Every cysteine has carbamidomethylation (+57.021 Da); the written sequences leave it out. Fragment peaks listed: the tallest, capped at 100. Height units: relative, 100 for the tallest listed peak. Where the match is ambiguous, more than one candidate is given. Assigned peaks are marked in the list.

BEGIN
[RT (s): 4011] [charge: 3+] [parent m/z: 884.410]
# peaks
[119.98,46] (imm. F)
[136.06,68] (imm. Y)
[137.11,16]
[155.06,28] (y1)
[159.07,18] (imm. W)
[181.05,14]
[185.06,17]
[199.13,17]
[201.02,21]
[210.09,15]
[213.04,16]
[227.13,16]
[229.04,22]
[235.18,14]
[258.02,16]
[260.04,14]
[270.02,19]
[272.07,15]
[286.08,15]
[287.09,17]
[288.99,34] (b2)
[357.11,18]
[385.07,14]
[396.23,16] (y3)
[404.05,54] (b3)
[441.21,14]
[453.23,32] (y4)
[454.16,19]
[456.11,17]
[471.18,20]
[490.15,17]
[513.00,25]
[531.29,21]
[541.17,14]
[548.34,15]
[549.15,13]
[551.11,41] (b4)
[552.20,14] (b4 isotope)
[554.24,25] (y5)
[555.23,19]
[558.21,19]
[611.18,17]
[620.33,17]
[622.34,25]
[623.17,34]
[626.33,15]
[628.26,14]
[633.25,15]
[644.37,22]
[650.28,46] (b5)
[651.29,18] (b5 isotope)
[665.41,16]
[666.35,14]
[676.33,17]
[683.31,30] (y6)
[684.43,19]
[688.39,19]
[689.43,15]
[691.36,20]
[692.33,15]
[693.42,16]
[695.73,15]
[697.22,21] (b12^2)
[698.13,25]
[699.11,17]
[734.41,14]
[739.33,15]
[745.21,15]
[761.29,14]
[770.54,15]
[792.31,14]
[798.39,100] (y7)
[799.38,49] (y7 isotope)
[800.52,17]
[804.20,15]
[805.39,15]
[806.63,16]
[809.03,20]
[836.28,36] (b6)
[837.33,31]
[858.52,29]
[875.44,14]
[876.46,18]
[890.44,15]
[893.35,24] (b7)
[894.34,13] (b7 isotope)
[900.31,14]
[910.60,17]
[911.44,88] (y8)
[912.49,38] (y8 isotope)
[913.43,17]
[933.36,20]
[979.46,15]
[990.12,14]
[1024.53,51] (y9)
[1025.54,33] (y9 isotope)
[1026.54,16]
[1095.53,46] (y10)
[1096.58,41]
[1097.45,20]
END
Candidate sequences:
* CQDFVWGPDSNSYALIDETGQIK(+8) [very high]
Modifications: a heavy SILAC label on K23
Molecular formula: C110[13C]6H171N27[15N]2O40S
Intensity explained: 42%
From protein: Coatomer subunit beta' (SEC27, P41811)
Protein positions: 395-417
Taxon: Saccharomyces cerevisiae
Neutral mass: 2650.208 Da
Order not fixed by the main ion series: C1-Q2, P8-S12, Q21-I22

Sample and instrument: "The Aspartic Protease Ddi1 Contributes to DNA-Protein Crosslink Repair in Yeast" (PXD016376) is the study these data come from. Sample from Saccharomyces cerevisiae. The study asks whether the conserved aspartic protease Ddi1 helps repair DNA-protein crosslinks in budding yeast. Chromatin from yeast lacking WSS1 and DDI1, complemented with either wild-type DDI1 or the protease-dead ddi1-D220A and treated with hydroxyurea, was compared by SILAC proteomics. Sample conditions: material: chromatin fraction. Digestion of the proteins employed trypsin. Fragmentation by HCD; spectra measured on Orbitrap Fusion. Low-resolution MS/MS; allow 0.5 m/z on fragment masses.